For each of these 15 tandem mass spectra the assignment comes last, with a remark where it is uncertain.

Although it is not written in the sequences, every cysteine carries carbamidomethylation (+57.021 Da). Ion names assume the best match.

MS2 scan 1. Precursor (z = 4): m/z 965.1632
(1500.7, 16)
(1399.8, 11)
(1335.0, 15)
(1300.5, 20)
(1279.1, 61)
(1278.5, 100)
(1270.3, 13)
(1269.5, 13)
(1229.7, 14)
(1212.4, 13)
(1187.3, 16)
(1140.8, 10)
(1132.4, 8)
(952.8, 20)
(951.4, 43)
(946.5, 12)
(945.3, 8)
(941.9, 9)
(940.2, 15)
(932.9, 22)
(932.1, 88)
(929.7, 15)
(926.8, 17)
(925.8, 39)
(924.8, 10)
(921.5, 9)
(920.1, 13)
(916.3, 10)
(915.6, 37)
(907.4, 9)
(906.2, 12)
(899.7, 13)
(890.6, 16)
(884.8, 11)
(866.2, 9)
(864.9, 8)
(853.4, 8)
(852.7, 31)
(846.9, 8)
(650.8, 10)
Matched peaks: 846.9 (y23-18^3+), 852.7 (y23^3+), 864.9 (y15^2+), 890.6 (y24^3+), 1187.3 (b11), 1229.7 (y23-98^2+ or y22^2+), 1269.5 (b23^2+ or y23-18^2+), 1278.5 (y23^2+), 1300.5 (b12), 1335.0 (y24^2+), 1399.8 (y25^2+), 1500.7 (y27^2+)
Peptide: QADVADQQTTELPAENGETENQS(+79.97)PASEEEKEAKSD as its M+2 isotope
Chance of being right: 0.40
Alternatives: QADVADQQTTELPAENGETENQSPASEEEKEAKS(+79.97)D as its M+2 isotope 0.10; QADVADQQTTELPAENGETENQSPAS(+79.97)EEEKEAKSD as its M+2 isotope 0.10

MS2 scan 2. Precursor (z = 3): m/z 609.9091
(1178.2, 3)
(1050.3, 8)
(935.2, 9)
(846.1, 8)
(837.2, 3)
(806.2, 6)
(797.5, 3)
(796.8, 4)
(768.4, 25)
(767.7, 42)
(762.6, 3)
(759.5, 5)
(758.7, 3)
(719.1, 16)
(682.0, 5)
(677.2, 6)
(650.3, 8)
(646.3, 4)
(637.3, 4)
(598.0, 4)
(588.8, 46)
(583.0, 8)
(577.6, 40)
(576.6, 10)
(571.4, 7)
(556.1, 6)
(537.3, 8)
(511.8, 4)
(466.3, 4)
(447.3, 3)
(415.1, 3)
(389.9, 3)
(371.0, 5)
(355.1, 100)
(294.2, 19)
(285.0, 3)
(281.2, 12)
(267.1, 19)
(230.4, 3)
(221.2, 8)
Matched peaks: 294.2 (y2), 355.1 (b6-98^2+), 389.9 (y7^2+), 447.3 (y8^2+), 466.3 (y4), 511.8 (y9^2+), 537.3 (y5), 576.6 (y10^2+), 577.6 (parent-98^3+), 637.3 (b10-18^2+), 646.3 (b10^2+), 650.3 (y6), 677.2 (b5), 682.0 (b11^2+), 719.1 (b13-98^2+), 758.7 (b13-18^2+), 762.6 (y13^2+), 767.7 (b13^2+), 796.8 (y14-98^2+), 806.2 (b6), 846.1 (y14^2+), 935.2 (b7), 1050.3 (b8)
Peptide: HS(+79.97)ENEEEDKLAGDM(+15.99)K
Chance of being right: 0.99
Molecular formula: C69H111N20O34PS; Monoisotopic mass: 1826.7030 Da; From protein: Nucleosome assembly protein 1-like 4 (Nap1l4, Q78ZA7); Location: 124-138

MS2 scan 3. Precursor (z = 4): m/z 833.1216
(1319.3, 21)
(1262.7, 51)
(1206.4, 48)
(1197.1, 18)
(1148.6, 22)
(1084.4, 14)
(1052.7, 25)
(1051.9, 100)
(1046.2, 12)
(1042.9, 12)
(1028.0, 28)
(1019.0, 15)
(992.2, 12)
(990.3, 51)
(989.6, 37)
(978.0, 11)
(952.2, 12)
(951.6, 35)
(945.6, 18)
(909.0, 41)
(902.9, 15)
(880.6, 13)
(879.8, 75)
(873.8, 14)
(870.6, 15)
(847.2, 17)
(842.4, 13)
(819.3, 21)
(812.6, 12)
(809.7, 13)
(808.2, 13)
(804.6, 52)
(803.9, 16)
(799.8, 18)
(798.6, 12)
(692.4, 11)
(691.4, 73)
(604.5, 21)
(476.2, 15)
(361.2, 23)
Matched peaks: 361.2 (y2), 476.2 (y3), 604.5 (y4), 691.4 (y5), 692.4 (y5 isotope), 803.9 (b13-18^2+), 804.6 (y6), 808.2 (parent-98^4+), 842.4 (b21^3+), 870.6 (b14^2+), 879.8 (b22^3+), 909.0 (b23^3+), 951.6 (b24^3+), 1019.0 (b17-18^2+), 1028.0 (b17^2+), 1051.9 (b26^3+ or y18-98^2+), 1084.4 (b18^2+), 1148.6 (b19^2+ or y19-18^2+), 1197.1 (b20-18^2+), 1206.4 (b20^2+), 1262.7 (b21^2+), 1319.3 (b22^2+)
Peptide: ELQKKEEENVDS(+79.97)DDEGELQDLLSQDWR as its M+2 isotope
Chance of being right: 0.90
Molecular formula: C135H212N37O59P; Monoisotopic mass: 3326.4464 Da; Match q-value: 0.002

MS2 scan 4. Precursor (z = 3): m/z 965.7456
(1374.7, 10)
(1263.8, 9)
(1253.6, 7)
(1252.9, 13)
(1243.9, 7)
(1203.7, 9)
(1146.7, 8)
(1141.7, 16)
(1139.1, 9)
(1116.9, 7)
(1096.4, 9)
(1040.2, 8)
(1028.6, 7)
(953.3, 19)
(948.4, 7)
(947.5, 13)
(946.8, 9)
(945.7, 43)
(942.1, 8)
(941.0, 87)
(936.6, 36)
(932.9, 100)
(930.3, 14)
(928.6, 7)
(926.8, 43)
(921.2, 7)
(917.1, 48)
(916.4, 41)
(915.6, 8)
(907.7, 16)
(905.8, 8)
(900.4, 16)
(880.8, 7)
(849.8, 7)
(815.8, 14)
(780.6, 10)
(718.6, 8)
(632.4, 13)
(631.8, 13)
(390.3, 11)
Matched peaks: 390.3 (y3), 631.8 (y10^2+), 780.6 (b8), 849.8 (b9-98), 880.8 (b17-98^2+), 907.7 (y7), 921.2 (b17-18^2+), 930.3 (b17^2+), 932.9 (parent-98^3+), 936.6 (b10-98), 945.7 (b18-98^2+), 947.5 (b9), 948.4 (b9 isotope), 1139.1 (b20^2+), 1146.7 (b11-17), 1203.7 (b21^2+), 1252.9 (b22^2+), 1374.7 (b24^2+)
Peptide: RLAALALAS(+79.97)SENSST(+79.97)PEECEEVNEK as its M+1 isotope
Chance of being right: 0.20
Alternatives: RLAALALAS(+79.97)SENSS(+79.97)TPEECEEVNEK as its M+1 isotope 0.15; RLAALALAS(+79.97)SENS(+79.97)STPEECEEVNEK as its M+1 isotope 0.10; RLAALALASS(+79.97)ENSST(+79.97)PEECEEVNEK as its M+1 isotope 0.10

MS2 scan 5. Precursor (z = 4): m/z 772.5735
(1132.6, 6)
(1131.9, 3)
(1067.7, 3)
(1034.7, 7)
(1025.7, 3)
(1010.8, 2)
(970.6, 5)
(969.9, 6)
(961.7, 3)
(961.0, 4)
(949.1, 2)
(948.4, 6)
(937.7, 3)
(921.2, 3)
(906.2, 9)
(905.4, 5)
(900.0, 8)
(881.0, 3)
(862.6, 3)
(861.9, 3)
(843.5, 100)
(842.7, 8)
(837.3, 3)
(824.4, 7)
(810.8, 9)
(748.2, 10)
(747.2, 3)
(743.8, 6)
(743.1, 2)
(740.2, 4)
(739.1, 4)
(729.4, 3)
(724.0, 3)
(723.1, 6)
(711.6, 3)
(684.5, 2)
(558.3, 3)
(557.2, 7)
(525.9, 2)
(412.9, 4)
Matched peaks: 748.2 (parent-98^4+), 810.8 (b21-17^3+ or b21-18^3+), 824.4 (y7), 861.9 (y14^2+), 905.4 (y15^2+), 906.2 (b8), 1010.8 (b17^2+), 1034.7 (y17^2+)
Peptide: TAHNS(+79.97)EADLEESFNEHELEPSS(+79.97)PKTK as its M+1 isotope
Chance of being right: 0.45
Alternatives: T(+79.97)AHNSEADLEESFNEHELEPSS(+79.97)PKTK as its M+1 isotope 0.15; TAHNS(+79.97)EADLEESFNEHELEPS(+79.97)SPKTK as its M+1 isotope 0.10; TAHNS(+79.97)EADLEESFNEHELEPSSPKT(+79.97)K as its M+1 isotope 0.05

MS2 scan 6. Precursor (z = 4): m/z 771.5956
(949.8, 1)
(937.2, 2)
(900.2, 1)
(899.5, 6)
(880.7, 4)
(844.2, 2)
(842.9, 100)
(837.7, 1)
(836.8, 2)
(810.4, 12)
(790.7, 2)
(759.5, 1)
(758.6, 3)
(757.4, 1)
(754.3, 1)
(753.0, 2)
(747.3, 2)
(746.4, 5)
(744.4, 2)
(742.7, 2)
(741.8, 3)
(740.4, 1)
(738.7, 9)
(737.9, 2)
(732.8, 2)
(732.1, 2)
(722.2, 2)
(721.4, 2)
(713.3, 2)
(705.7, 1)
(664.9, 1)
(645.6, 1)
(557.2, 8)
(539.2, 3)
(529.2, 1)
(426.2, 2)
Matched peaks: 539.2 (y9-98^2+), 741.8 (y12^2+), 810.4 (b8 or y13^2+)
Peptide: KPAHTSTSPLSPEEHYSGCDVS(+79.97)PHQPR as its M+2 isotope
Chance of being right: 0.35
Alternatives: KPAHTSTSPLS(+79.97)PEEHYSGCDVSPHQPR as its M+2 isotope 0.10; KPAHTSTSPLSPEEHYS(+79.97)GCDVSPHQPR as its M+2 isotope 0.10

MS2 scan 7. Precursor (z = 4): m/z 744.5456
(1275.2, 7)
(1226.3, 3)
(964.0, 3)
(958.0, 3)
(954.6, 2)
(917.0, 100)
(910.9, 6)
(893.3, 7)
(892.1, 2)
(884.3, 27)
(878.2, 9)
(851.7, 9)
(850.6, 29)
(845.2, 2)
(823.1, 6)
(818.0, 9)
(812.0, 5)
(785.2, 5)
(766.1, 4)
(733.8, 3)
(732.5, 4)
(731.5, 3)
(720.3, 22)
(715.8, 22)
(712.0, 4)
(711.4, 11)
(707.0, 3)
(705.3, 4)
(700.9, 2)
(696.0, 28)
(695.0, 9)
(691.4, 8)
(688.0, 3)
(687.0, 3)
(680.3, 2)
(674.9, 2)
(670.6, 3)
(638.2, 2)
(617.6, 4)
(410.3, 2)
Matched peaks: 674.9 (y11^2+), 680.3 (b7), 700.9 (b13-98^2+), 720.3 (parent-98^4+), 818.0 (y20^3+ or y21-98^3+), 850.6 (y21^3+ or b9-98), 884.3 (y23-98^3+), 917.0 (y23^3+), 964.0 (y15^2+), 1275.2 (y21^2+)
Peptide: NLAKPGVTS(+79.97)TS(+79.97)DS(+79.97)EDEDDQEGEKKR
Chance of being right: 0.25
Alternatives: NLAKPGVT(+79.97)STS(+79.97)DS(+79.97)EDEDDQEGEKKR 0.15; NLAKPGVTST(+79.97)S(+79.97)DS(+79.97)EDEDDQEGEKKR 0.10; NLAKPGVT(+79.97)S(+79.97)TSDS(+79.97)EDEDDQEGEKKR 0.10

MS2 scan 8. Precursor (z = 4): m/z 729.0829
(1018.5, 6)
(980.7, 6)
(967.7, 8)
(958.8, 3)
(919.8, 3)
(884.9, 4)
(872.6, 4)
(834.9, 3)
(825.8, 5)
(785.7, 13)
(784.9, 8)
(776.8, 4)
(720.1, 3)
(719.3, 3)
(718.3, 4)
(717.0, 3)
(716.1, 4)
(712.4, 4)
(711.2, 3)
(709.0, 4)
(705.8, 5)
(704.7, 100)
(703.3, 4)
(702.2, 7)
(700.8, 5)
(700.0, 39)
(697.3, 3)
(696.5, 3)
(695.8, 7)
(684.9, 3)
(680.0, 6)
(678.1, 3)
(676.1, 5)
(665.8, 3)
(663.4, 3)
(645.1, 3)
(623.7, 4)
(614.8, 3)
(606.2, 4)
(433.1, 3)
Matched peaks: 606.2 (y5), 680.0 (y12^2+), 704.7 (parent-98^4+), 784.9 (y14^2+), 785.7 (b14-98^2+), 967.7 (y17^2+), 1018.5 (y9)
Peptide: RTSS(+79.97)DHTNPTS(+79.97)PLLVKPSDLSEENK as its M+1 isotope
Chance of being right: 0.25
Alternatives: RTS(+79.97)SDHTNPTS(+79.97)PLLVKPSDLSEENK as its M+1 isotope 0.25; RT(+79.97)SSDHTNPTS(+79.97)PLLVKPSDLSEENK as its M+1 isotope 0.10; RTSSDHT(+79.97)NPTS(+79.97)PLLVKPSDLSEENK as its M+1 isotope 0.10

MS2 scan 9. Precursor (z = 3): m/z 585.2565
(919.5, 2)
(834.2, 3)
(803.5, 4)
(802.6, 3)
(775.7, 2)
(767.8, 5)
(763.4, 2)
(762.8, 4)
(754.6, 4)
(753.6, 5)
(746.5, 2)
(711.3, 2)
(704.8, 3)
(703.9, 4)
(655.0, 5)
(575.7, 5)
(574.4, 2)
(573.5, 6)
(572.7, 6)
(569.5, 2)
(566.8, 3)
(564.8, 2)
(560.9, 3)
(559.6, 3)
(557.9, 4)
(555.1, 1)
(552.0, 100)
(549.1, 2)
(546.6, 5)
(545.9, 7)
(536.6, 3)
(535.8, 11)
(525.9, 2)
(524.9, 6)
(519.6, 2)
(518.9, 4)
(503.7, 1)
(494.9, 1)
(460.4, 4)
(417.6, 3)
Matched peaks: 460.4 (y8^2+), 552.0 (parent-98^3+), 569.5 (y11-98^2+), 834.2 (b8), 919.5 (y8)
Peptide: AELGM(+15.99)NDSPSQS(+79.97)PPVK as its M+1 isotope
Chance of being right: 0.25
Alternatives: AELGM(+15.99)NDSPS(+79.97)QSPPVK as its M+1 isotope 0.05

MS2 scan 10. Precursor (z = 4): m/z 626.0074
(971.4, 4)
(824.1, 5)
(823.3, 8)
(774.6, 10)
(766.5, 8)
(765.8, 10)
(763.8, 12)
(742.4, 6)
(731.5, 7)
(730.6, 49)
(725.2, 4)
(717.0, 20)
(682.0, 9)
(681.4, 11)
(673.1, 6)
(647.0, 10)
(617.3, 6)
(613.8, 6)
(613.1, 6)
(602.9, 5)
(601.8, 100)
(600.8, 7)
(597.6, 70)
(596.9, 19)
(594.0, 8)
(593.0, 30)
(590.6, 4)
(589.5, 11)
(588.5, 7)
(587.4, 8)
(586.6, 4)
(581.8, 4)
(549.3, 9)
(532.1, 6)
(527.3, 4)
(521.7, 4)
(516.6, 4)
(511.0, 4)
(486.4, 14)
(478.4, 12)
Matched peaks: -
Peptide: unknown

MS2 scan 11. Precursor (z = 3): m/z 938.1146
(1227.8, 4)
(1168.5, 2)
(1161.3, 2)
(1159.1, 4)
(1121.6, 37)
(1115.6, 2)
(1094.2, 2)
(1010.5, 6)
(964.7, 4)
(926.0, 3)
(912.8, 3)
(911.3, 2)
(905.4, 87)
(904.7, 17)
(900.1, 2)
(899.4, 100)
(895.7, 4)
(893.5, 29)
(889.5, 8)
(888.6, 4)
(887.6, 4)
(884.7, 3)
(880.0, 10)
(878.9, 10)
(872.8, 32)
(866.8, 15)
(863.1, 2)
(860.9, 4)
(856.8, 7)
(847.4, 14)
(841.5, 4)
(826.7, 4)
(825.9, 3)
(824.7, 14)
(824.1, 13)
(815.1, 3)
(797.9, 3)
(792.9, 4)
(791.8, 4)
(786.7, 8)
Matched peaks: 792.9 (y14^2+), 880.0 (b15-98^2+), 905.4 (parent-98^3+), 1115.6 (b9)
Peptide: YKNHANCLNLCSTIS(+79.97)LNQGINIGK
Chance of being right: 0.10
Alternatives: S(+79.97)SSLGNS(+79.97)PDRGPLRPFVPEQELLR as its M+1 isotope 0.10; SS(+79.97)SLGNS(+79.97)PDRGPLRPFVPEQELLR as its M+1 isotope 0.05; SSS(+79.97)LGNS(+79.97)PDRGPLRPFVPEQELLR as its M+1 isotope 0.05

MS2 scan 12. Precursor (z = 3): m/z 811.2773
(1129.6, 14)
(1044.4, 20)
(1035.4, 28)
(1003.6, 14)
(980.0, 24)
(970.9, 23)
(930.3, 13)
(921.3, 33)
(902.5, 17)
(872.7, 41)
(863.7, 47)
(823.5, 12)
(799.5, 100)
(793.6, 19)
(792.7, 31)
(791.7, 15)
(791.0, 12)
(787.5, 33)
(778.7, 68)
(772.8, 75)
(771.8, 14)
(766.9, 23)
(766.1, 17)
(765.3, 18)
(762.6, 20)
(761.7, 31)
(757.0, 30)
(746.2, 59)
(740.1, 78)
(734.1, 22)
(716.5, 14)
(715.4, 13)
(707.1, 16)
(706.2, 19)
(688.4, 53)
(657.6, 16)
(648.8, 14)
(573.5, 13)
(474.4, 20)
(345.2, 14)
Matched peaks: 345.2 (y3), 474.4 (y4), 573.5 (y5), 648.8 (b9-18^2+), 657.6 (b9^2+), 688.4 (y6), 706.2 (b10-18^2+), 715.4 (b10^2+), 778.7 (parent-98^3+), 787.5 (y7), 823.5 (b12^2+), 863.7 (b13-18^2+), 872.7 (b13^2+), 902.5 (y8), 921.3 (b14-18^2+), 930.3 (b14^2+), 970.9 (b15-18^2+), 980.0 (b15^2+), 1003.6 (y9), 1035.4 (b16-18^2+), 1044.4 (b16^2+), 1129.6 (b18^2+)
Peptide: EHRCS(+79.97)S(+79.97)S(+79.97)DDDTDVDVEGLR
Chance of being right: 0.90
Molecular formula: C84H137N28O48P3S; Monoisotopic mass: 2430.8074 Da; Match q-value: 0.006; From protein: Pre-B-cell leukemia transcription factor-interacting protein 1 (Pbxip1, Q3TVI8); Location: 138-156

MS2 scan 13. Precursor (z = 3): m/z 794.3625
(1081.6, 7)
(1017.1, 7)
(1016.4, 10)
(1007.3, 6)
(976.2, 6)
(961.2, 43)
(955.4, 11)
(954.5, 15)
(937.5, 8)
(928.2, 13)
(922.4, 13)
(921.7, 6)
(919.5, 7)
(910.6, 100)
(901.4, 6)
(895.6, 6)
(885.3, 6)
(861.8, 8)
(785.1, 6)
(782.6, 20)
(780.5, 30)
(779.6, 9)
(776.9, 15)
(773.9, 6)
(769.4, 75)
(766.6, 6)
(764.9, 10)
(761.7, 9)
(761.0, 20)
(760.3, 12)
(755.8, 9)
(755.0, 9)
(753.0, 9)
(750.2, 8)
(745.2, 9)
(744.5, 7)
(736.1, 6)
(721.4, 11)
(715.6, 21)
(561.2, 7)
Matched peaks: 561.2 (b5), 761.7 (parent-98^3+), 861.8 (y15^2+ or y16-98^2+), 901.4 (y16-18^2+), 910.6 (y16^2+), 961.2 (y17^2+), 976.2 (y18-98^2+), 1081.6 (y19^2+)
Peptide: SMLQTPPDQNLSGSKS(+79.97)PCPQK as its M+1 isotope
Chance of being right: 0.65
Alternatives: SMLQTPPDQNLSGS(+79.97)KSPCPQK as its M+1 isotope 0.10; SMLQTPPDQNLS(+79.97)GSKSPCPQK as its M+1 isotope 0.10
From protein: Serine/arginine repetitive matrix protein 2 (Srrm2, Q8BTI8); Location: 969-989

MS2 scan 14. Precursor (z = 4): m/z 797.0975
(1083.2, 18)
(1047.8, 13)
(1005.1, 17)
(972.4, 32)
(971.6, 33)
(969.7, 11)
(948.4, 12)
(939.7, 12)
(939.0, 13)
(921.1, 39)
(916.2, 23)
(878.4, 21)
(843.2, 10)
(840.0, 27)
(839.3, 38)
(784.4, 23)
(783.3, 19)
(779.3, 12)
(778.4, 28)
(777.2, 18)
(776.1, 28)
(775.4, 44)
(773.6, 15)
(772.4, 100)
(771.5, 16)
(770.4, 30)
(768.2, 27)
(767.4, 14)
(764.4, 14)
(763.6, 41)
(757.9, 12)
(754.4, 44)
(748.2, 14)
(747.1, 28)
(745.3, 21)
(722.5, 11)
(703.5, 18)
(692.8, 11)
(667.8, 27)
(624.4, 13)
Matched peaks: 703.5 (y12^2+), 754.4 (y6), 772.4 (parent-98^4+), 775.4 (y14^2+), 839.3 (y16^2+), 921.1 (y17^2+), 969.7 (b20^2+), 971.6 (y18^2+), 1047.8 (b21^2+), 1083.2 (b22^2+)
Peptide: GSESSKPWPDATTYGAGSASRAS(+79.97)VSDLS(+79.97)PR as its M+1 isotope
Chance of being right: 0.35
Alternatives: GSESSKPWPDATTYGAGSAS(+79.97)RASVSDLS(+79.97)PR as its M+1 isotope 0.25; GSESSKPWPDATTYGAGSASRASVS(+79.97)DLS(+79.97)PR as its M+1 isotope 0.15; GSESSKPWPDATTYGAGS(+79.97)ASRASVSDLS(+79.97)PR as its M+1 isotope 0.05
From protein: Thyroid hormone receptor-associated protein 3 (Thrap3, Q569Z6); Location: 216-245

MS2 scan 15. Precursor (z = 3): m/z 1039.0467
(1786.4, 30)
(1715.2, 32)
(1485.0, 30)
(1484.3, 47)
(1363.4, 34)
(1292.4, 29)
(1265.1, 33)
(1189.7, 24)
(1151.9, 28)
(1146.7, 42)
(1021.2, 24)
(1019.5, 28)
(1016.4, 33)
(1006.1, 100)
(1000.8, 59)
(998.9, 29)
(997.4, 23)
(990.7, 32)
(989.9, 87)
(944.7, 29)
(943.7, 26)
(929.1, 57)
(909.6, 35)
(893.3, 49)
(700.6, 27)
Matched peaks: 700.6 (y12^2+), 929.1 (b16^2+), 943.7 (y17^2+), 1006.1 (parent-98^3+), 1363.4 (b23^2+), 1484.3 (b25^2+), 1786.4 (b15)
Peptide: YTFDFS(+79.97)EEEDDDAAAADDS(+79.97)NDLEELK as its M+1 isotope
Chance of being right: 0.25
Alternatives: Y(+79.97)TFDFSEEEDDDAAAADDS(+79.97)NDLEELK as its M+1 isotope 0.25; YT(+79.97)FDFSEEEDDDAAAADDS(+79.97)NDLEELK as its M+1 isotope 0.10

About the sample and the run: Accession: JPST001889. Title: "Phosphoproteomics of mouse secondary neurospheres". The sample was taken from Mus musculus. Enzyme used for proteolysis: trypsin. Instrument: LTQ Orbitrap. Fragment masses are of low resolution, good to about 0.5 m/z.